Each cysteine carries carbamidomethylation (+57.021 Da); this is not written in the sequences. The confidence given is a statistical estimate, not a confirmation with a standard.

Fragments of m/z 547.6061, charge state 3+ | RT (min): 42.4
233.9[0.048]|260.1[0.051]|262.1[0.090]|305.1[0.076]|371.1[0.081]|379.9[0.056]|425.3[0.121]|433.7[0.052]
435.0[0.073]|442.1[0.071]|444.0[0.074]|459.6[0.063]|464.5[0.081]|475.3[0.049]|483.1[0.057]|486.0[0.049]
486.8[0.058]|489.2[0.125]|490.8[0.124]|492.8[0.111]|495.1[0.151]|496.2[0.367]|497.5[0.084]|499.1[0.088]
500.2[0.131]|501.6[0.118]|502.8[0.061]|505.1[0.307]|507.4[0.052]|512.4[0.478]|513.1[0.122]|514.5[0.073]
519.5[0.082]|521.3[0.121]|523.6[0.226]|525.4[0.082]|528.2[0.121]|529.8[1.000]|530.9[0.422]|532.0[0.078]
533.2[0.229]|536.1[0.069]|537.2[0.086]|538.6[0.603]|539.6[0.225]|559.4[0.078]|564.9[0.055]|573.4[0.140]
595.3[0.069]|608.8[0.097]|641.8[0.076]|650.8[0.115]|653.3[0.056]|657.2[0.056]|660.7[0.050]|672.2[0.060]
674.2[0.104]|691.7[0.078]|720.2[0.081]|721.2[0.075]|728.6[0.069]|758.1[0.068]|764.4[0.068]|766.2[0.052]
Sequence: LSNKDVTCQVAYSR [confident, 99%]
PTMs: only the fixed ones
Calculated monoisotopic mass: 1639.7988 Da
Precursor mass error: -1.4 ppm
Measured neutral mass: 1639.796 Da
Assigned peaks: 496.2 [y4] | 523.6 [b9++] | 573.4 [b10++] | 425.3 [y3] | 492.8 [y8++] | 608.8 [b11++] | 262.1 [y2] | 595.3 [y5] | 764.4 [y13++] | 379.9 [b7++] | 657.2 [b6]

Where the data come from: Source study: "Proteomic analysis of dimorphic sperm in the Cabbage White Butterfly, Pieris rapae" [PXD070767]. Sample organism: Pieris rapae rapae. Conditions of this sample: health: wild-caught adult male. The protein sample was treated with trypsin for digestion. Which instrument and fragmentation? Orbitrap Fusion Lumos and CID. Fragment masses are of low resolution, good to about 0.5 m/z.